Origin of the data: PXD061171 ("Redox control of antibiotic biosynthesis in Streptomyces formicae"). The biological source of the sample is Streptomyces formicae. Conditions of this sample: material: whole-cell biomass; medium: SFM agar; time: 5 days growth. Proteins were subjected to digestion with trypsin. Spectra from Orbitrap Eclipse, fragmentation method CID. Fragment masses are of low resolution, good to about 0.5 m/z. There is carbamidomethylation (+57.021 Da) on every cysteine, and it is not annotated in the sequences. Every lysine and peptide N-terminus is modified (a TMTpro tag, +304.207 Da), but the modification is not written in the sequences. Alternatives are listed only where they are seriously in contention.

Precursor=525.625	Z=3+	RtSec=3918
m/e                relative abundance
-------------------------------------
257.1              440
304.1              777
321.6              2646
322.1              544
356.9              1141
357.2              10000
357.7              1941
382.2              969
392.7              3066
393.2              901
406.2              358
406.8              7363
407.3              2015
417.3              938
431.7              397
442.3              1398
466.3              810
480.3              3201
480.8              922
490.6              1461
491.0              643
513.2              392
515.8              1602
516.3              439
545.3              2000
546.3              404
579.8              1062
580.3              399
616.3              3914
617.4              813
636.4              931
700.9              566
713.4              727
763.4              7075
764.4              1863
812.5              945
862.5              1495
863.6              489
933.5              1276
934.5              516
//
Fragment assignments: [(304.1, "y2"), (417.3, "y3"), (545.3, "y4"), (616.3, "y5"), (763.4, "y6"), (382.2, "y6++"), (862.5, "y7"), (431.7, "y7++"), (933.5, "y8"), (442.3, "b1"), (513.2, "b2"), (257.1, "b2++"), (321.6, "b3++"), (713.4, "b4"), (357.2, "b4++"), (812.5, "b5"), (406.8, "b5++"), (480.3, "b6++"), (515.8, "b7++"), (579.8, "b8++"), (636.4, "b9++"), (700.9, "b10++"), (546.3, "y4 isotope"), (617.4, "y5 isotope"), (764.4, "y6 isotope"), (863.6, "y7 isotope"), (934.5, "y8 isotope")]
Peptide candidates:
1) HAEAVFAQLER 99%
Modified residues: only the fixed ones
Elemental formula: C64[13C]7H112N18[15N]2O20
Theoretical neutral mass: 1573.8537 Da
Bond coverage: 10 of 10
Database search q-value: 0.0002
Observed mass: 1573.853 Da